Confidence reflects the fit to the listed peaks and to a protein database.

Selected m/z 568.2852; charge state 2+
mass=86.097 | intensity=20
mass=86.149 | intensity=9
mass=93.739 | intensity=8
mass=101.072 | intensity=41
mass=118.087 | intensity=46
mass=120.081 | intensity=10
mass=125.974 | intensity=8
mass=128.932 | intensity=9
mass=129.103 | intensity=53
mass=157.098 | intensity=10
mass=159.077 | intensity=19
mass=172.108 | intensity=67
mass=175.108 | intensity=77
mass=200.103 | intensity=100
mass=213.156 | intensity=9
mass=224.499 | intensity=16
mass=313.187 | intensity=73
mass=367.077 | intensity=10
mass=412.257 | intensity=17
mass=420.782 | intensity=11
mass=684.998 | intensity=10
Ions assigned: {"y(1)": 118.09, "y(2)": 175.11, "b(2)": 200.10, "b(3)": 313.19, "b(4)": 412.26, "y(2)-H2O": 157.10, "a(1)": 101.07, "a(2)": 172.11, "TG internal": 159.08, "imm. L/I": 86.10, "imm. F": 120.08}
Top hit: (+57.02)-AAIVFDDATGV (confidence 70%)

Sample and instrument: In terms of species, the sample is from Verticillium dahliae JR2. The sample: strain: JR2; material: mycelium; medium: potato dextrose medium; time: 5 days growth; extract: GFP-Trap pull-down eluate. Protease: trypsin. Source instrument: Q Exactive HF. Fragments with a clear isotope pattern were recalculated as singly charged ions.